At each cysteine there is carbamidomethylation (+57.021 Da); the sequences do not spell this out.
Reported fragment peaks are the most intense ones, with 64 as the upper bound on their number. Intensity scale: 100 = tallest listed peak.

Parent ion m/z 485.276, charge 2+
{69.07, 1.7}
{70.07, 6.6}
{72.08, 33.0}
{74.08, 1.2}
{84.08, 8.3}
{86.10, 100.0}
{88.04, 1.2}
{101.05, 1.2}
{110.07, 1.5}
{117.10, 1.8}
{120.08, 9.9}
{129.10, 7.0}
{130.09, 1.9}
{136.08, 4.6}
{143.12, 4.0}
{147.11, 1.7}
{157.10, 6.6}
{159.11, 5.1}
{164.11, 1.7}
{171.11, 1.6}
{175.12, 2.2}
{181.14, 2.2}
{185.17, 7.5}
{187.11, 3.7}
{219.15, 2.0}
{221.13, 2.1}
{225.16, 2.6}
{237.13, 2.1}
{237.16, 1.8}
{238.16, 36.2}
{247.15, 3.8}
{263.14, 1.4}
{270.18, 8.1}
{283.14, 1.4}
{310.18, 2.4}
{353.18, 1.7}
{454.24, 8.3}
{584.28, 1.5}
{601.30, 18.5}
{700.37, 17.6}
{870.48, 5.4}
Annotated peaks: 86.10: L/I immonium | 238.16: y2 | 72.08: V immonium | 601.30: y5 | 700.37: y6 | 120.08: F immonium | 454.24: y4 | 270.18: b3 | 129.10: a2 | 157.10: b2 | 870.48: y8 | 143.12: internal-GI-CO | 247.15: internal-VF | 181.14: y1 | 221.13: y2-NH3 | 219.15: internal-VF-CO | 353.18: y3 | 164.11: y1-NH3 | 171.11: internal-GI | 584.28: y5-NH3 | 88.04: D immonium
Possible identities:
* VGIVFTDGR[Label:13C(6)] - 50%
* VGLVFTDGR[Label:13C(6)] - 50%
Leucine and isoleucine cannot be told apart here.
Observed mass: 968.537 Da

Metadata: In terms of species, the sample is from Homo sapiens. The sample: material: skin, inner arm (sun-protected); extract: cellular fraction (NaCl/CHAPS). Digestion: trypsin. MS used: LTQ Orbitrap Velos.